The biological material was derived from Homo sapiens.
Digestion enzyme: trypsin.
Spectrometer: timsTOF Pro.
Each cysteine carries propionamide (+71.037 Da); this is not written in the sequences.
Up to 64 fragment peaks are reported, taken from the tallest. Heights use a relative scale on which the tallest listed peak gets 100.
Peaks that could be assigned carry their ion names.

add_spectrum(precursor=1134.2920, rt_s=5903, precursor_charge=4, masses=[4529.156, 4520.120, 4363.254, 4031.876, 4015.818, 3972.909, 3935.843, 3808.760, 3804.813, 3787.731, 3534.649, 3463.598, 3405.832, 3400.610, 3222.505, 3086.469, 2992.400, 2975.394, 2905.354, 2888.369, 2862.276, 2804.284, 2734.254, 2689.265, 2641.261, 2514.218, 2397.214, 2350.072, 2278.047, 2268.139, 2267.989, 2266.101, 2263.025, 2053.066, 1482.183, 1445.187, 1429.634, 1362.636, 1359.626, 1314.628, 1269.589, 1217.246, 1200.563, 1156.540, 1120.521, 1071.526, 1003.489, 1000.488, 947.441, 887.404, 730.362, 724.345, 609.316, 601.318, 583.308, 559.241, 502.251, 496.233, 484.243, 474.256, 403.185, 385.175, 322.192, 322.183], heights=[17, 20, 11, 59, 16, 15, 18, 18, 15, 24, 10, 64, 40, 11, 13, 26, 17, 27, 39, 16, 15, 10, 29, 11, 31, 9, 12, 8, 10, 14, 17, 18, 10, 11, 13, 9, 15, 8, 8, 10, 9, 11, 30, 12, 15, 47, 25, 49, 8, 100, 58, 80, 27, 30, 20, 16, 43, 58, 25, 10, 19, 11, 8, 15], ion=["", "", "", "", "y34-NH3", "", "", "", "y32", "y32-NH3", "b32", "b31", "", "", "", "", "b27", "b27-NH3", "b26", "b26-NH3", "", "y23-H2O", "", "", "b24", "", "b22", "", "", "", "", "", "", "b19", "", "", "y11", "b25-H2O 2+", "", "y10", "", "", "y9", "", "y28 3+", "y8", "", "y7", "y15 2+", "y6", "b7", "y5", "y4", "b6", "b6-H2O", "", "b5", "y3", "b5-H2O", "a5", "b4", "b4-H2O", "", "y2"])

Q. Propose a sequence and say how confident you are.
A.
1) VSDTVVEPYNATLSVHQLVENTDETYSIDNEALYDICFR: 0.99

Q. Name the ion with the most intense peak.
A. Assignment for m/z 887.404: y6, i.e. the last 6 residues (YDICFR), charge 1+.

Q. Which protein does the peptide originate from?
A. Tubulin beta-2A chain (TUBB2A, Q13885), residues 175 to 213.

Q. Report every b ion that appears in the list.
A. b4, b5, b6, b7, b19, b22, b24, b26, b27, b31 and b32.